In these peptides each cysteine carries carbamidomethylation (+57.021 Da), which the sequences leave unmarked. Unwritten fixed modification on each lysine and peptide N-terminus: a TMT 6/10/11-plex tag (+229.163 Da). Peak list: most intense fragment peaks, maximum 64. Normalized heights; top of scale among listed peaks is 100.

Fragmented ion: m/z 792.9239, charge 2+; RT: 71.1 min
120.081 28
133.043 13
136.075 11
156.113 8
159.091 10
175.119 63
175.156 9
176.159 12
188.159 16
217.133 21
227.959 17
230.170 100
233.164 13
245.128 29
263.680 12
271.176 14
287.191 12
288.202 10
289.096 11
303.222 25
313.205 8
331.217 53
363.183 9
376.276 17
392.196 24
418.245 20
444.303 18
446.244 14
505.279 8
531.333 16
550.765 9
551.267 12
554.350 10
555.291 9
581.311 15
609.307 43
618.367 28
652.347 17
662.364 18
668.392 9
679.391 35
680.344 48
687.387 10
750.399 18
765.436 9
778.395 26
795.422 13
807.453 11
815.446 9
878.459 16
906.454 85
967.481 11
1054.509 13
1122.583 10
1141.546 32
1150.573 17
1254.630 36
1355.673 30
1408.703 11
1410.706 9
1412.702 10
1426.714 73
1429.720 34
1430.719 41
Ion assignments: 175.119 -> y1 | 288.202 -> y2 | 679.391 -> y5 | 807.453 -> y6 | 967.481 -> y7 | 1054.509 -> y8 | 1141.546 -> y9 | 1254.630 -> y10 | 331.217 -> b1 | 444.303 -> b2 | 531.333 -> b3 | 618.367 -> b4 | 778.395 -> b5 | 906.454 -> b6 | 1150.573 -> b8 | 271.176 -> y2-NH3 | 418.245 -> y3-NH3 | 662.364 -> y5-NH3 | 303.222 -> a1 | 750.399 -> a5 | 878.459 -> a6 | 1122.583 -> a8 | 217.133 -> internal-PF-CO | 245.128 -> internal-PF | 289.096 -> internal-CQ | 392.196 -> internal-PFF | 505.279 -> internal-PFFI | 120.081 -> immonium F | 133.043 -> immonium C(cam) | 230.170 -> cleaved tag
Best candidate: TLSSCQPFFIR
How sure: 99%
Runners-up: none close
Molecular formula: C69[13C]4H114N17[15N]O19S
Calculated monoisotopic mass: 1583.8333 Da
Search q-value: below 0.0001
Protein match: Myosin-VIIa (ck, Q9V3Z6)
Location: 618-628
Order not shown by the fragments: P7-F8

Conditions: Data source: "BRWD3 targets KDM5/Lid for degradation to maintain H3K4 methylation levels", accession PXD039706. Taxon: Drosophila melanogaster. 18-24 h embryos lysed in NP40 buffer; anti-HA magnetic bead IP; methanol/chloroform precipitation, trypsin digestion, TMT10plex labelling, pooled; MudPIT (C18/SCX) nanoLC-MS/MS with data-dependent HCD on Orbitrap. Recorded for this sample: material: embryos; time: 18-24 h after egg laying; extract: anti-HA immunoprecipitation; mixed conditions: BRWD3-HA IP and Oregon-R control IP, 3 replicates each. The digest was prepared with trypsin. Note that the data were acquired on Orbitrap Fusion with HCD fragmentation.